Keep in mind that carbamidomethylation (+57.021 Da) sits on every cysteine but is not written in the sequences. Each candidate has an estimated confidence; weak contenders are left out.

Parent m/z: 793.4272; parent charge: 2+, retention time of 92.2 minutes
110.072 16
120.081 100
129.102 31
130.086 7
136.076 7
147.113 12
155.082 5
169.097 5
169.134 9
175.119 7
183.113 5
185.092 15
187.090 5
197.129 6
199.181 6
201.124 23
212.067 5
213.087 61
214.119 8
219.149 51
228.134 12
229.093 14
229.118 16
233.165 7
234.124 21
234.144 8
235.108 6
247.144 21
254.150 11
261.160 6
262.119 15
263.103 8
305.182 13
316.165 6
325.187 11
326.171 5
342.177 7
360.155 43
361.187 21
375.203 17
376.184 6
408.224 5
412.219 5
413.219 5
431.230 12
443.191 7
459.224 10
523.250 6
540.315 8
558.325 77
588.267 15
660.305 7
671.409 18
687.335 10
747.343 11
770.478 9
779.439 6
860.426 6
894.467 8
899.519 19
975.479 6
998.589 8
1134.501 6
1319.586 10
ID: VEPDFVEVLPGVASK
Confidence: 99%
Close rivals: -
Chemical formula: C73H116N16O23
Mass error: -0.0 ppm
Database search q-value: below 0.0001
Ions assigned: 120.081 immonium F, 129.102 y1-H2O, 130.086 y1-NH3, 147.113 y1, 201.124 a2, 228.134 int. GVA, 229.118 b2, 234.144 y2, 254.150 int. PGV, 305.182 y3, 325.187 int. PGVA, 326.171 b3, 360.155 int. PDF, 376.184 int. FVE, 412.219 int. PGVAS, 459.224 int. PDFV, 540.315 y6-H2O, 558.325 y6, 588.267 b5, 671.409 y7, 687.335 b6, 770.478 y8, 899.519 y9, 998.589 y10

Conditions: Sample organism: Staphylococcus aureus. The protein sample was treated with trypsin for digestion. The data come from Q Exactive HF.